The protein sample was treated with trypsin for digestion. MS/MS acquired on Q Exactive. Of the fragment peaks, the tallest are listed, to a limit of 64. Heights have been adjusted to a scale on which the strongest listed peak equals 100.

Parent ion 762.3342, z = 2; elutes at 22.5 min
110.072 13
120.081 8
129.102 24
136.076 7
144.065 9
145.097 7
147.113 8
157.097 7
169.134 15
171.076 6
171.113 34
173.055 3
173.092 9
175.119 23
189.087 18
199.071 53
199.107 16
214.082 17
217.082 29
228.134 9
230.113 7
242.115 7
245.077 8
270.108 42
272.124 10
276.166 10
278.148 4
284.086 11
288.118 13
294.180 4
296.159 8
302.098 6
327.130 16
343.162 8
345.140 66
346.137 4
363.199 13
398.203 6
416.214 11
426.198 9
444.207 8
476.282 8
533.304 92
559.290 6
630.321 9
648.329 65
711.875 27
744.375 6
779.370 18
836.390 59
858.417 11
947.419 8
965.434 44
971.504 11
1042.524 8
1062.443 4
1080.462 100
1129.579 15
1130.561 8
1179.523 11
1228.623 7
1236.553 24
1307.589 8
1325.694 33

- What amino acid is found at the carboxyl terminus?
  Arginine, symbol R.

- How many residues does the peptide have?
  Peptide length = 15 residues.

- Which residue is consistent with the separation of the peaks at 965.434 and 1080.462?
  The gap equals 115.028 and corresponds to aspartate (D), which has a residue mass of 115.027.

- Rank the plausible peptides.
  DTAGVDEGMN(+0.98)GLSTR
Chance of being right: 99%

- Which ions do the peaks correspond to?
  {"129.102": "int. GV-CO", "145.097": "int. TA-CO", "157.097": "int. GV", "171.113": "int. GL", "173.055": "int. N(+0.98)G", "173.092": "int. TA", "175.119": "y(1)+", "189.087": "a(2)+", "199.071": "b(2)-H2O+", "217.082": "b(2)+", "228.134": "int. AGV", "230.113": "int. TAG", "245.077": "int. DE", "270.108": "b(3)-H2O+", "272.124": "int. GVD", "276.166": "y(2)+", "284.086": "int. DEG-H2O", "288.118": "b(3)+", "302.098": "int. DEG", "327.130": "b(4)-H2O+", "343.162": "int. AGVD", "345.140": "b(4)+", "363.199": "y(3)+", "416.214": "a(5)+", "426.198": "b(5)-H2O+", "444.207": "b(5)+", "476.282": "y(4)+", "533.304": "y(5)+", "630.321": "y(6)-H2O+", "648.329": "y(6)+", "779.370": "y(7)+", "836.390": "y(8)+", "947.419": "y(9)-H2O+", "965.434": "y(9)+", "1062.443": "y(10)-H2O+", "1080.462": "y(10)+", "1179.523": "y(11)+", "1236.553": "y(12)+", "1307.589": "y(13)+"}

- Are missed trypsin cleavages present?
  No missed cleavages.

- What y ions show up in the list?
  y1, y2, y3, y4, y5, y6, y7, y8, y9, y10, y11, y12 and y13.